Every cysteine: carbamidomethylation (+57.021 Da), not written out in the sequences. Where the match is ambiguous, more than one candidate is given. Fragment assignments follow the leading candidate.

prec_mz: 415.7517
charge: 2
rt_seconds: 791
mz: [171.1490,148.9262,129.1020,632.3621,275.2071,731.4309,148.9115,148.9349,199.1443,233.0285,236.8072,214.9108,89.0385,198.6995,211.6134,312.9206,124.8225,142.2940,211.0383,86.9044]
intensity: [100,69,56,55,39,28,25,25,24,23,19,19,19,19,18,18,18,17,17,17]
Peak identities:
ion	m/z
y1-H2O	129.1020
a2	171.1490
b2	199.1443
y2	275.2071
y5	632.3621
y6	731.4309
Peptide matches: {"VVEDIKK": "95%"}
Error: -2.5 ppm
Share of listed intensity explained: 48%
Bond coverage: 3 of 6
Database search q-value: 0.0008
Observed mass: 829.489 Da
Residues whose order the peaks leave open: E3-I5

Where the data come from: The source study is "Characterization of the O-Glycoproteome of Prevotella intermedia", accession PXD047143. Derived from Prevotella intermedia ATCC 25611 = DSM 20706. The sample: strain: ATCC 25611. Enzymatic digestion was performed using trypsin. MS/MS acquired on Orbitrap Fusion Lumos.